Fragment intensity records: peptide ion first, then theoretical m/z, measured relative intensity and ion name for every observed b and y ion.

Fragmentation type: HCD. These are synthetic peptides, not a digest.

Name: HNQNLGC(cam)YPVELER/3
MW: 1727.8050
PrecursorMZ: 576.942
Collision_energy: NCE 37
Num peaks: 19
175.119 220 y1
247.609 50 b4^2
252.109 110 b2
304.151 60 b5^2
332.662 40 b6^2
371.708 130 y6^2
380.168 70 b3
417.246 120 y3
494.211 310 b4
546.288 250 y4
607.295 110 b5
645.357 190 y5
664.316 160 b6
742.409 999 y6
824.347 160 b7
905.473 90 y7
987.410 20 b8
1065.503 10 y8
1122.525 20 y9

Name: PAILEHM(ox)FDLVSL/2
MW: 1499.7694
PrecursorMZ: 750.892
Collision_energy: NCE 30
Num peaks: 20
132.102 80 y1
169.097 130 b2
219.134 370 y2
282.181 90 b3
318.202 20 y3
331.187 10 b6^2
395.265 20 b4
404.705 30 b7^2
478.239 20 b8^2
524.308 30 b5
535.752 999 b9^2
592.294 210 b10^2
641.829 20 b11^2
661.367 30 b6
685.345 30 b12^2
808.402 40 b7
955.471 30 b8
1070.498 240 b9
1183.582 250 b10
1282.650 100 b11

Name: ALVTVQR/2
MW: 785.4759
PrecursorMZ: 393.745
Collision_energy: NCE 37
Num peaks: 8
175.119 500 y1
185.128 490 b2
284.197 10 b3
303.178 140 y2
402.246 280 y3
503.294 999 y4
602.362 839 y5
715.446 30 y6

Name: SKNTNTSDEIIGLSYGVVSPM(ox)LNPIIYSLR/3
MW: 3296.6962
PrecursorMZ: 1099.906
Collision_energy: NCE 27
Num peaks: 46
175.119 67 y1
216.134 53 b2
288.203 40 y2
375.235 200 y3
431.225 27 b4
431.263 27 y7^2
538.298 386 y4
545.268 40 b5
618.344 27 y10^2
630.807 67 b12^2
646.315 53 b6
651.382 173 y5
666.871 773 y11^2
687.349 53 b13^2
710.387 333 y12^2
730.865 67 b14^2
733.348 27 b7
759.921 27 y13^2
837.966 27 y15^2
840.907 186 b16^2
848.374 53 b8
861.519 626 y7
890.442 80 b17^2
939.976 13 b18^2
963.014 13 y17^2
975.562 280 y8
977.417 93 b9
983.492 53 b19^2
1088.646 160 y9
1090.501 226 b10
1203.585 306 b11
1219.099 13 b23^2
1235.682 53 y10
1260.607 107 b12
1332.734 999 y11
1373.691 226 b13
1419.766 733 y12
1460.723 80 b14
1518.835 280 y13
1623.786 40 b15
1674.925 53 y15
1680.807 40 b16
1779.876 40 b17
1837.988 27 y16
1878.944 53 b18
1965.976 27 b19

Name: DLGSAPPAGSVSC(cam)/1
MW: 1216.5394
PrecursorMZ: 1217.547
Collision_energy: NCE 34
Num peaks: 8
229.118 10 b2
266.081 40 y2
444.209 10 b5
541.262 10 b6
677.292 120 y7
709.352 10 b8
774.345 999 y8
845.382 30 y9

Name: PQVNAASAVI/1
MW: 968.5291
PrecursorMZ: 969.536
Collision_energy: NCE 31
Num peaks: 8
226.119 999 b2
325.187 979 b3
439.230 549 b4
510.267 629 b5
581.304 490 b6
668.336 180 b7
739.373 280 b8
838.442 240 b9

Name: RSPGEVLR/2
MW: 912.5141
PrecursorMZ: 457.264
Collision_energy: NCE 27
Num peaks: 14
175.119 999 y1
244.140 180 b2
313.666 60 b6^2
335.698 240 y6^2
370.208 60 b7^2
379.214 50 y7^2
387.271 420 y3
516.314 40 y4
527.257 599 b5
573.336 60 y5
626.326 589 b6
670.388 629 y6
739.410 779 b7
757.420 629 y7

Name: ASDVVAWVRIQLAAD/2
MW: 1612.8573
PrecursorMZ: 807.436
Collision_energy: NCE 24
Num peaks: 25
134.045 150 y1
205.082 330 y2
274.103 360 b3
276.119 240 y3
373.172 679 b4
389.203 260 y4
472.240 649 b5
517.262 190 y5
543.277 450 b6
613.338 380 b11^2
669.880 599 b12^2
705.399 809 b13^2
729.357 330 b7
740.917 320 b14^2
786.447 619 y7
828.425 120 b8
885.515 689 y8
984.526 150 b9
1071.595 889 y9
1097.610 270 b10
1142.632 999 y10
1225.669 500 b11
1241.700 420 y11
1338.753 300 b12
1409.790 170 b13

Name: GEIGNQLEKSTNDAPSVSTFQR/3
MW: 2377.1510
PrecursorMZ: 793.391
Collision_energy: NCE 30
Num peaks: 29
175.119 50 y1
187.071 100 b2
300.155 20 b3
303.178 10 y2
450.246 30 y3
461.243 330 y8^2
471.220 10 b5
551.294 80 y4
599.278 40 b6
636.315 10 b12^2
638.326 320 y5
737.394 170 y6
769.384 30 y14^2
824.426 260 y7
833.905 30 y15^2
841.405 30 b8
890.447 40 y16^2
921.479 999 y8
954.477 30 y17^2
992.516 150 y9
1040.009 110 y19^2
1056.532 20 b10
1107.543 60 y10
1221.586 40 y11
1271.623 10 b12
1322.634 20 y12
1386.650 20 b13
1409.666 30 y13
1457.687 30 b14

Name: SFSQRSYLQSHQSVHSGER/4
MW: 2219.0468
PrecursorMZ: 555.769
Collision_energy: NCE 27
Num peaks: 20
235.108 97 b2
293.141 64 y5^2
448.215 129 y4
450.220 32 y8^2
518.750 64 y9^2
549.272 97 b9^2
562.266 161 y10^2
585.274 32 y5
590.959 32 y15^3
591.620 64 b15^3
626.295 97 y11^2
633.645 97 y16^3
662.656 999 y17^3
682.837 64 y12^2
693.331 32 b6
711.679 97 y18^3
771.374 64 y7
818.397 64 b14^2
856.395 64 b7
969.479 32 b8

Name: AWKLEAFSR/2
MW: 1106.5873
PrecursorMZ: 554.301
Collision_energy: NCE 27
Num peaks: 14
175.119 30 y1
258.124 350 b2
262.151 30 y2
386.219 70 b3
409.219 60 y3
425.743 999 y7^2
480.257 210 y4
499.303 210 b4
518.782 240 y8^2
609.299 569 y5
628.345 60 b5
699.382 20 b6
722.383 989 y6
850.478 519 y7

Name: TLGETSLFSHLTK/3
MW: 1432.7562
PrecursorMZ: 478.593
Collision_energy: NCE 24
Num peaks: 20
147.113 50 y1
215.139 210 b2
248.160 40 y2
272.160 10 b3
293.171 10 y5^2
361.245 30 y3
366.706 10 y6^2
423.248 20 y7^2
466.764 50 y8^2
498.303 30 y4
517.287 150 y9^2
581.809 40 y10^2
585.336 90 y5
610.320 999 y11^2
666.862 80 y12^2
732.404 180 y6
845.488 70 y7
932.520 70 y8
1033.568 60 y9
1073.526 20 b10

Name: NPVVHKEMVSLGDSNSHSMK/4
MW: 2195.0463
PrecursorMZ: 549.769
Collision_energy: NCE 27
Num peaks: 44
147.113 83 y1
212.103 83 b2
278.153 50 y2
295.142 33 y5^2
311.171 150 b3
365.185 100 y3
388.177 50 y11^3
395.679 266 y7^2
402.722 33 b7^2
410.240 33 b4
421.200 83 y12^3
453.193 33 y8^2
468.242 33 b8^2
481.703 666 y9^2
502.244 67 y4
517.776 133 b9^2
538.245 333 y10^2
547.299 50 b5
550.592 117 y15^3
561.292 33 b10^2
581.761 999 y11^2
589.276 100 y5
596.279 350 y16^3
617.834 50 b11^2
629.301 400 y17^3
631.296 316 y12^2
640.307 50 b18^3
646.345 33 b12^2
662.324 300 y18^3
683.988 33 b19^3
694.675 366 y19^3
696.816 183 y13^2
703.319 83 y6
703.858 83 b13^2
761.337 83 y14^2
790.351 83 y7
804.396 33 b15^2
825.385 50 y15^2
893.914 33 y16^2
905.378 50 y8
935.477 33 b8
962.400 233 y9
1075.484 33 y10
1162.516 50 y11

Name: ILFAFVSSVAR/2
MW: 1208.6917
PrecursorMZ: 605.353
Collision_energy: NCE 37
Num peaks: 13
175.119 170 y1
227.175 599 b2
246.156 30 y2
345.224 40 y3
374.244 140 b3
432.257 110 y4
445.281 40 b4
519.289 509 y5
618.357 500 y6
765.425 759 y7
836.462 729 y8
983.531 999 y9
1096.615 130 y10